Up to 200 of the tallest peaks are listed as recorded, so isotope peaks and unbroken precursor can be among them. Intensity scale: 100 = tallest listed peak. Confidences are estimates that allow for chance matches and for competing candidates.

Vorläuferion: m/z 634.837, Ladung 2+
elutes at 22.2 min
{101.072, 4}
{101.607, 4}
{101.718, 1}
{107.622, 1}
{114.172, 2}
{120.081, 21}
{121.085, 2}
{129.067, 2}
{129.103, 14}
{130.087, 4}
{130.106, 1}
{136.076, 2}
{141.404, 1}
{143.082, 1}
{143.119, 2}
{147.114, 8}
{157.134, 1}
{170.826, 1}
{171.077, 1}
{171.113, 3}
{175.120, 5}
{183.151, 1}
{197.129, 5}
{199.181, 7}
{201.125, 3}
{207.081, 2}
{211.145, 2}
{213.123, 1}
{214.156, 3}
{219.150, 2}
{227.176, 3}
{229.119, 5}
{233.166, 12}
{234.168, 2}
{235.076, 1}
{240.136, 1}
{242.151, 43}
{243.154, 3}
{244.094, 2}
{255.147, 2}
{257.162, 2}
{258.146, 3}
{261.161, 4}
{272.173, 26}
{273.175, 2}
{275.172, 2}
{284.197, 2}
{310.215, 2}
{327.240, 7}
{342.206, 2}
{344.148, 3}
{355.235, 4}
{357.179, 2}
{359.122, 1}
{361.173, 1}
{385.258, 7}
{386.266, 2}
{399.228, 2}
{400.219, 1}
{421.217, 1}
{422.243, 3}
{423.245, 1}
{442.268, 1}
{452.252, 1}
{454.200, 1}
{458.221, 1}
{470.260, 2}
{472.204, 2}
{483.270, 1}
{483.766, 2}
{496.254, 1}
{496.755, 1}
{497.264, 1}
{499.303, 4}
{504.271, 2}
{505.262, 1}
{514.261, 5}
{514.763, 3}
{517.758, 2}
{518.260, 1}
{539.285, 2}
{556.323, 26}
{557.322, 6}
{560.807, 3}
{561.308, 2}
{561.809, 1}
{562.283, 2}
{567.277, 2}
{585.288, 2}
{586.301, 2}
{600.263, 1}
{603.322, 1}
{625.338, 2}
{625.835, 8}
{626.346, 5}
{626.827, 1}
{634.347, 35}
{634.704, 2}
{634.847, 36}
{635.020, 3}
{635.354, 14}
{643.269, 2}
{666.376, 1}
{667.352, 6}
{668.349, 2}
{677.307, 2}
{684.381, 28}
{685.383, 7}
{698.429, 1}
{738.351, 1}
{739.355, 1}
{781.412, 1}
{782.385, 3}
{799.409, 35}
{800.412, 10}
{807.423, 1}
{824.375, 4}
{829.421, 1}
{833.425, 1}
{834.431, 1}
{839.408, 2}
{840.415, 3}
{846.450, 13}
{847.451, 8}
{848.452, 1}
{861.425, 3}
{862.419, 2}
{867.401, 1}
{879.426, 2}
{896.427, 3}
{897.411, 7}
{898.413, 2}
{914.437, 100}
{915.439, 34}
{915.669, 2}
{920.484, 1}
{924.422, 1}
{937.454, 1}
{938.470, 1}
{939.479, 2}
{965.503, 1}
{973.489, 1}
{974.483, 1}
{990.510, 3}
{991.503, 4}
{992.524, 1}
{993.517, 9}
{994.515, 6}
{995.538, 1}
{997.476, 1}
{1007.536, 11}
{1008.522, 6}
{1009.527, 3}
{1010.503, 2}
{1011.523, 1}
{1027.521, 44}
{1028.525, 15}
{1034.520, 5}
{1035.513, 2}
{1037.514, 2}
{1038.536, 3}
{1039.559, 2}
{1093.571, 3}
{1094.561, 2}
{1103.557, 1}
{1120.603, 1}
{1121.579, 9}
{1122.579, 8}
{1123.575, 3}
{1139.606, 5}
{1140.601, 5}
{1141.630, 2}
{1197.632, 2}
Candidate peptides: {"AGLLDDQGNLPR": 0.99}
Formula: C53H89N17O19
Protein: Guanine/hypoxanthine permease PbuG (DEACI_0278, A0A8S0XD00)
Protein positions: 282-293
Measured neutral mass: 1267.659 Da
Residues the ladder does not order: none
Ions assigned: 175.120 [y1] | 272.173 [y2] | 385.258 [y3] | 499.303 [y4] | 556.323 [y5] | 684.381 [y6] | 799.409 [y7] | 914.437 [y8] | 1027.521 [y9] | 514.261 [y9++] | 1197.632 [y11] | 129.067 [b2] | 242.151 [b3] | 355.235 [b4] | 470.260 [b5] | 585.288 [b6] | 1094.561 [b11] | 255.147 [y2-NH3] | 667.352 [y6-NH3] | 782.385 [y7-NH3] | 896.427 [y8-H2O] | 897.411 [y8-NH3] | 1010.503 [y9-NH3] | 505.262 [y9-H2O++] | 452.252 [b5-H2O] | 567.277 [b6-H2O] | 101.072 [a2] | 214.156 [a3] | 327.240 [a4] | 442.268 [a5] | 625.835 [parent-H2O++] | 143.119 [internal GL-CO] | 171.113 [internal GL] | 183.151 [internal LP-CO] | 199.181 [internal LL-CO] | 201.125 [internal LD-CO] | 211.145 [internal LP] | 227.176 [internal LL] | 229.119 [internal LD] | 244.094 [internal DQ] | 284.197 [internal GLL] | 342.206 [internal LLD] | 344.148 [internal LDD] | 359.122 [internal DDQ] | 399.228 [internal GLLD] | 472.204 [internal LDDQ] | 243.154 [b3 13C] | 273.175 [y2 13C] | 514.763 [y9++ 13C] | 557.322 [y5 13C] | 685.383 [y6 13C] | 800.412 [y7 13C] | 898.413 [y8-NH3 13C] | 915.439 [y8 13C] | 1028.525 [y9 13C]
Probably mixed in: FLSLRNDFQK, 2+, precursor 634.35. Ions: 147.114 [y1] | 261.161 [b2] | 275.172 [y2] | 422.243 [y3] | 846.450 [b7] | 993.517 [b8] | 1007.536 [y8] | 1121.579 [b9]

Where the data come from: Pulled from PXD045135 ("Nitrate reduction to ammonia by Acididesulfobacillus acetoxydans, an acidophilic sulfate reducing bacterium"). The biological material was derived from Acididesulfobacillus acetoxydans. Sample conditions: strain: DSM 29876; material: cells; medium: anoxic basal medium with glycerol and yeast extract; time: mid-exponential phase; treatment: sulfate as electron acceptor (20 mM sulfate). Digestion: trypsin. The peptide ions were fragmented by HCD; the mass spectrometer was Orbitrap Exploris 480.